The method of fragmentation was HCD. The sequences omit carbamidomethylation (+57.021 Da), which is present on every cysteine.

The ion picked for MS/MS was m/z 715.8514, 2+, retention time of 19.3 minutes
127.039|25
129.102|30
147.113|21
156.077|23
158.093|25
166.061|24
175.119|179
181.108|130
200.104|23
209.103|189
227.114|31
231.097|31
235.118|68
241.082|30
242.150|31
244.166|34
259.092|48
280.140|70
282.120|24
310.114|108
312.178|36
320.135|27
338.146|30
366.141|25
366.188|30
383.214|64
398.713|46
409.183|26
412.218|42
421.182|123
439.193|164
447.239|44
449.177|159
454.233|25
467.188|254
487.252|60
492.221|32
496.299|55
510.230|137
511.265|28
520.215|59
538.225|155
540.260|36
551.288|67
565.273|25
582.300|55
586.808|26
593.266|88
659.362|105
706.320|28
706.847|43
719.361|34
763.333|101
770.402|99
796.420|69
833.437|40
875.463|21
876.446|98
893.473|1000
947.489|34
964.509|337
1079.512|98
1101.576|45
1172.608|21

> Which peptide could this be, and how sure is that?
EEAHAPHYIAHR
Estimated confidence: 0.99
Other contenders: nothing close

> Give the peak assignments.
y1-NH3 = 158.09 | y1 = 175.12 | int(AH-CO) = 181.11 | int(AH) = 209.10 | a2 = 231.10 | int(PH) = 235.12 | b2-H2O = 241.08 | b2 = 259.09 | int(AHA) = 280.14 | y2 = 312.18 | int(EAH-H2O) = 320.14 | int(EAH) = 338.15 | y3-NH3 = 366.19 | y3 = 383.21 | y6++ = 398.71 | int(EAHA) = 409.18 | a4 = 439.19 | y7++ = 447.24 | b4-H2O = 449.18 | b4 = 467.19 | y4 = 496.30 | a5 = 510.23 | int(PHYI) = 511.27 | b5-H2O = 520.22 | b5 = 538.23 | y9++ = 551.29 | int(PHYIA) = 582.30 | y10++ = 586.81 | y5 = 659.36 | parent-H2O++ = 706.85 | int(PHYIAH) = 719.36 | y6 = 796.42 | y7-NH3 = 876.45 | y7 = 893.47 | y8-NH3 = 947.49 | y8 = 964.51 | y9 = 1101.58 | y10 = 1172.61

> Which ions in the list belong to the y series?
y1, y2, y3, y4, y5, y6, y7, y8, y9 and y10.

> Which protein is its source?
Small ribosomal subunit protein uS3m (MRPS24, Q96EL2), residues 54 to 65.